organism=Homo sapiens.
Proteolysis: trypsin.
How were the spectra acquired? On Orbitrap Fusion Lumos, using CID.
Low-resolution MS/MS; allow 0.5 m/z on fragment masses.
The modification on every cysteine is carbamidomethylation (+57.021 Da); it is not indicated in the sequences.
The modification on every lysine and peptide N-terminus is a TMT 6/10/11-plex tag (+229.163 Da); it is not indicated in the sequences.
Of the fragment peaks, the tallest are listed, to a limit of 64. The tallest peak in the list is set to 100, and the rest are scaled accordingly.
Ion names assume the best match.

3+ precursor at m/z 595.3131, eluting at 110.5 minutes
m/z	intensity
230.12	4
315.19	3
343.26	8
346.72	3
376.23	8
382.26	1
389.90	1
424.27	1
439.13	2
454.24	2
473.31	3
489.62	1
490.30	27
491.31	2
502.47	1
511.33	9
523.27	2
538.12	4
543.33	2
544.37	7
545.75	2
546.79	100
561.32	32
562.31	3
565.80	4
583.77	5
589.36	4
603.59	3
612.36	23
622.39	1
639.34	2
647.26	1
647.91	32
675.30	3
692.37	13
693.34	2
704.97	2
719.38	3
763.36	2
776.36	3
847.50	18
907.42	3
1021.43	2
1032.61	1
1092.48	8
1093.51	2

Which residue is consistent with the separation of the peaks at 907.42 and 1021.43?
Subtraction gives 114.01, which matches the residue mass of asparagine (N) (114.04).

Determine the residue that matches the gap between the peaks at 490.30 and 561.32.
A difference of 71.02 is observed; it matches alanine (A), residue mass 71.04.

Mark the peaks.
y1 +K (376.23) | y2 +N (490.30) | y3 +A (561.32) | y4 +M (692.37) | y4++ (346.72) | y5 +A (763.36) | b4 (719.38) | b5 +G (776.36) | b6 +M (907.42) | b6++ (454.24) | b7 +N (1021.43) | b7++ (511.33) | b8 +A (1092.48) | b8++ (546.79) | b9++ +M (612.36) | b10++ +A (647.91) | y2-NH3 (473.31) | y3-NH3 (544.37) | y4-NH3 (675.30) | y2 M+1 (491.31) | y3 M+1 (562.31) | y4 M+1 (693.34) | b8 M+1 (1093.51)

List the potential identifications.
FDNIGMNAMANK (0.99)

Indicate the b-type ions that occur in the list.
b4, b5, b6, b7, b8, b9 and b10.